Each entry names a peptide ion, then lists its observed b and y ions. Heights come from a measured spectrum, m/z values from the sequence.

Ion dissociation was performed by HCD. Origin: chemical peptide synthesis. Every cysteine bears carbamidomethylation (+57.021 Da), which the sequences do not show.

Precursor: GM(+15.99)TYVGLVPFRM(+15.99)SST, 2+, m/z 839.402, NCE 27
120.0655 1 y1
205.0641 19 b2
207.0975 1 y2
294.1296 1 y3
306.1118 28 b3
469.1751 13 b4
470.7315 1 y8^2
568.2436 11 b5
597.2661 6 y5
625.2650 3 b6
686.8501 1 y12^2
692.8412 1 b12^2
736.3572 1 b13^2
737.3740 1 y13^2
738.3491 10 b7
744.3345 2 y6
779.8733 1 b14^2
837.4175 9 b8
841.3873 100 y7
934.4703 1 b9
940.4557 21 y8
1053.5398 7 y9
1081.5387 1 b10
1110.5612 48 y10
1209.6296 19 y11
1237.6398 1 b11
1372.6930 5 y12
1384.6752 1 b12
1473.7406 4 y13

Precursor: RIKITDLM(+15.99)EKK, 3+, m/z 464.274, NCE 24
147.1128 57 y1
256.1894 13 b4^2
275.2078 50 y2
306.7132 11 b5^2
332.6885 28 y5^2
364.2267 39 b6^2
398.2874 30 b3
420.7687 13 b7^2
440.7259 28 y7^2
494.2864 11 b8^2
497.2679 12 y8^2
511.3715 25 b4
551.2858 20 y4
558.8077 89 b9^2
622.8552 100 b10^2
664.3698 24 y5
727.4461 33 b6
779.3968 25 y6
880.4445 23 y7
1116.6082 9 b9

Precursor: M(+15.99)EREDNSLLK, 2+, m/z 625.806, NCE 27
147.1128 66 y1
260.1969 52 y2
373.2809 6 y3
396.1530 4 b6^2
439.6691 25 b7^2
460.3130 4 y4
487.7669 7 y8^2
496.2111 8 b8^2
552.2882 4 y9^2
574.3559 27 y5
677.2559 32 b5
791.2988 7 b6
818.4254 4 y7
878.3309 30 b7
991.4149 100 b8
1104.4990 84 b9

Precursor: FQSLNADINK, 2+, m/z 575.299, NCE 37
147.1128 26 y1
261.1557 100 y2
276.1343 81 b2
363.1663 20 b3
374.2398 56 y3
489.2667 37 y4
560.3038 33 y5
674.3468 37 y6
776.3574 1 b7
787.4308 16 y7
874.4629 66 y8
1002.5214 2 y9

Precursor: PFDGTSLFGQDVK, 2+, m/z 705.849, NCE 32
147.1128 57 y1
245.1284 56 b2
246.1812 52 y2
360.1554 67 b3
361.2082 24 y3
417.1768 12 b4
489.2667 16 y4
518.2245 10 b5
546.2882 63 y5
605.2566 6 b6
693.3566 61 y6
718.3406 9 b7
806.4407 23 y7
893.4727 55 y8
994.5204 16 y9
1051.5419 47 y10
1165.5160 16 b11
1166.5688 100 y11
1313.6372 40 y12

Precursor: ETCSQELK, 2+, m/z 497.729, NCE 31
147.1128 49 y1
231.0975 5 b2
260.1969 28 y2
382.6840 27 y6^2
389.2395 7 y3
433.2078 10 y7^2
517.2980 21 y4
604.3301 100 y5
764.3607 61 y6

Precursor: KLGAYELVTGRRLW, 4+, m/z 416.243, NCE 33
205.0972 7 y1
242.1863 2 b2
296.5118 1 y7^3
299.2078 4 b3
318.1812 2 y2
331.6790 1 b6^2
344.2061 4 y5^2
370.2449 32 b4
388.2211 1 b7^2
394.7299 36 y6^2
444.2641 77 y7^2
474.2823 2 y3
488.2791 2 b9^2
500.8062 100 y8^2
533.3082 21 b5
565.3275 44 y9^2
646.8591 2 y10^2
662.3508 11 b6
710.8884 1 y12^2
775.4349 1 b7
788.4526 1 y6

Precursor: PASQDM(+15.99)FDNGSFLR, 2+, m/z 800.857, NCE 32
169.0972 100 b2
175.1190 56 y1
256.1292 57 b3
288.2030 21 y2
384.1878 38 b4
435.2714 24 y3
499.2147 79 b5
522.3035 15 y4
579.3250 46 y5
609.2664 4 y10^2
646.2501 6 b6
673.2957 4 y11^2
693.3679 96 y6
716.8117 35 y12^2
752.3303 13 y13^2
808.3948 76 y7
908.3455 25 b8
955.4632 81 y8
1102.4987 57 y9
1217.5255 69 y10
1345.5841 22 y11
1432.6162 48 y12
1503.6533 18 y13

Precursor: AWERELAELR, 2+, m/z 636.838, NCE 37
175.1190 55 y1
258.1237 23 b2
288.2030 100 y2
417.2456 3 y3
443.7589 11 y7^2
488.2827 11 y4
508.2802 3 y8^2
543.2674 5 b4
601.3668 12 y5
672.3100 4 b5
730.4094 22 y6
785.3940 5 b6
856.4312 21 b7
985.4738 68 b8
1098.5579 4 b9

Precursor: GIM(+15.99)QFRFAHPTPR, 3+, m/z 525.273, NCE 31
171.1128 19 b2
175.1190 23 y1
235.6397 16 y4^2
272.1717 10 y2
304.1692 11 y5^2
318.1482 3 b3
373.2194 5 y3
470.2722 100 y4
491.2725 4 y8^2
552.7740 12 b9^2
564.8067 10 y9^2
607.3311 12 y5
628.8360 31 y10^2
700.3506 8 b12^2
702.3537 46 y11^2
749.3763 4 b6
825.4366 4 y7
967.4818 26 b8

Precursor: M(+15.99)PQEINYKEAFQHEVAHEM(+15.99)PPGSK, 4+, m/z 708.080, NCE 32
147.1128 29 y1
234.1448 12 y2
245.0954 17 b2
373.1540 15 b3
388.2191 16 y4
449.7080 28 y8^2
485.2718 100 y5
534.7607 8 y10^2
560.9315 10 y15^3
599.2820 15 y11^2
615.2807 16 b5
667.8115 41 y12^2
739.0128 16 y19^3
761.3498 25 y7
805.3750 19 y14^2
840.8936 31 y15^2
862.4078 14 y22^3
881.3987 13 b14^2
892.3869 21 b7
894.7587 17 y23^3
895.0687 15 b23^3
898.4088 22 y8
905.4149 44 y16^2
969.4459 32 y9
1197.5569 12 y11

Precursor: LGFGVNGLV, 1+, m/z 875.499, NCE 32
118.0863 5 y1
171.1128 18 b2
231.1703 15 y2
288.1918 5 y3
318.1812 21 b3
375.2027 100 b4
402.2347 12 y4
474.2711 59 b5
558.3246 6 y6
588.3140 43 b6
645.3355 50 b7
705.3930 14 y7
758.4196 32 b8
762.4145 8 y8